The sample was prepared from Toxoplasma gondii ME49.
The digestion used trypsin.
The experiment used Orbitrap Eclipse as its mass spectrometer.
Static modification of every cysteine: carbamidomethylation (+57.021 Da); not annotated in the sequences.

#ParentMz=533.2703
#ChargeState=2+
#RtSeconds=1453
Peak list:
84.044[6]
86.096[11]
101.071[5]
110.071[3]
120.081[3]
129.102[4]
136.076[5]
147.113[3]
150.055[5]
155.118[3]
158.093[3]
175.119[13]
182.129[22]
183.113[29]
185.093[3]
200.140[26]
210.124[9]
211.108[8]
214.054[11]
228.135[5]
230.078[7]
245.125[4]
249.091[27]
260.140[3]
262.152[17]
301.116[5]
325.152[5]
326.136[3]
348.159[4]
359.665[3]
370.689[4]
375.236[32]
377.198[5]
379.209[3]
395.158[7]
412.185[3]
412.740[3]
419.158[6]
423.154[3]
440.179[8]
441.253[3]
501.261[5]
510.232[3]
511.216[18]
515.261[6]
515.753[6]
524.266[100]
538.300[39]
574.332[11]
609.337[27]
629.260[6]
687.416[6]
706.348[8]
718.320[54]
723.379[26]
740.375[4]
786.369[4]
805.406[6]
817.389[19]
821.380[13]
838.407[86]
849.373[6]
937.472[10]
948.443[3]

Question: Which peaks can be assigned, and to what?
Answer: 175.119 = y1; 262.152 = y2; 375.236 = y3; 538.300 = y4; 609.337 = y5; 723.379 = y6; 838.407 = y7; 937.472 = y8; 228.135 = b2; 158.093 = y1-NH3; 245.125 = y2-NH3; 706.348 = y6-NH3; 821.380 = y7-NH3; 210.124 = b2-H2O; 211.108 = b2-NH3; 325.152 = b3-H2O; 326.136 = b3-NH3; 440.179 = b4-NH3; 510.232 = b5-H2O; 511.216 = b5-NH3; 101.071 = a1; 200.140 = a2; 524.266 = p-H2O++; 230.078 = DN internal; 301.116 = DNA internal; 84.044 = imm(Q-NH3); 86.096 = imm(L/I); 136.076 = imm(Y)

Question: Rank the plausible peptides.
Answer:
1. QVDNAYLSR - very strong
Apparently also in the isolation window: TM(ox)VPEDAMR, 2+, precursor 533.24. Ions: 249.091 = b2; 348.159 = b3; 377.198 = y3; 718.320 = y6; 817.389 = y7